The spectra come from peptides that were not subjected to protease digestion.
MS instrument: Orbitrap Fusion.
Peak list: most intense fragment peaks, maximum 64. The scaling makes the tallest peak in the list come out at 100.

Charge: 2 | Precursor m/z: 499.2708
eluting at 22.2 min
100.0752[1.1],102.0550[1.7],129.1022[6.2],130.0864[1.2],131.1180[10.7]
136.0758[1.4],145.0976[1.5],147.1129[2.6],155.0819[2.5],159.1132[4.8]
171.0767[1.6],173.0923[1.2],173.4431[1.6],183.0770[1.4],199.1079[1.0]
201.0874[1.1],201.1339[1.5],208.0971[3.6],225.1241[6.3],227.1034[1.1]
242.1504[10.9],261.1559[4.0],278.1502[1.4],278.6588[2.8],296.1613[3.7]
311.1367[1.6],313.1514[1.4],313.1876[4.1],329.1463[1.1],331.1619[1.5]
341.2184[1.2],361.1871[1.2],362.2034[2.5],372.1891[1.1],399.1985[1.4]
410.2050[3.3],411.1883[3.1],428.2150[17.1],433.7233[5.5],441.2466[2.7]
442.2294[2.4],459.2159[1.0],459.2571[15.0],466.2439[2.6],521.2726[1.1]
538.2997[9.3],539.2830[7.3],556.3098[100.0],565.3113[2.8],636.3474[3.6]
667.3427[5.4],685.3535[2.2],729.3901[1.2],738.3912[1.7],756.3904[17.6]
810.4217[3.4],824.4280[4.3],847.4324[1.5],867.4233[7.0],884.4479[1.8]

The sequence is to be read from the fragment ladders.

The precursor is at m/z 499.2708, its charge is 2+, and its neutral mass is 996.527 Da.

y ladder as read from the C-terminus, with water plus a proton (19.018) as the base:
y1 147.1129: +128.0951 = K
y2 261.1559: +114.0430 = N
y3 362.2034: +101.0475 = T
y4 459.2571: +97.0537 = P
y5 556.3098: +97.0527 = P
y6 685.3535: +129.0437 = E
y7 756.3904: +71.0369 = A
y8 884.4479: +128.0575 = Q
From the last y ion to the whole peptide (MH+): 113.09 = L/I

Reading the b ions from the N-terminus, with a proton (1.007) as the start:
b2 242.1504: +241.1431 = a mass that would fit L/I + Q
b3 313.1876: +71.0372 = A
b4 442.2294: +129.0418 = E
b5 539.2830: +97.0536 = P

The peptide IQAEPPTNK is the match, with a theoretical mass of 996.524 Da. The masses do not tell L from I, so that choice is not read from the ladders.

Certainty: 0.99
What each peak is:
y1: 147.1129
y2: 261.1559
y3: 362.2034
y4: 459.2571
y5: 556.3098
y5++: 278.6588
y6: 685.3535
y7: 756.3904
y8: 884.4479
b2: 242.1504
b3: 313.1876
b4: 442.2294
b5: 539.2830
y1-H2O: 129.1022
y1-NH3: 130.0864
y4-H2O: 441.2466
y5-H2O: 538.2997
y6-H2O: 667.3427
y8-NH3: 867.4233
y8-H2O++: 433.7233
b2-NH3: 225.1241
b3-NH3: 296.1613
b5-H2O: 521.2726
AE-CO internal: 173.0923
AE-H2O internal: 183.0770
PT internal: 199.1079
AE internal: 201.0874
EP internal: 227.1034
QAE-H2O internal: 311.1367
PTN internal: 313.1514
QAE internal: 329.1463
PPTN internal: 410.2050
imm(E): 102.0550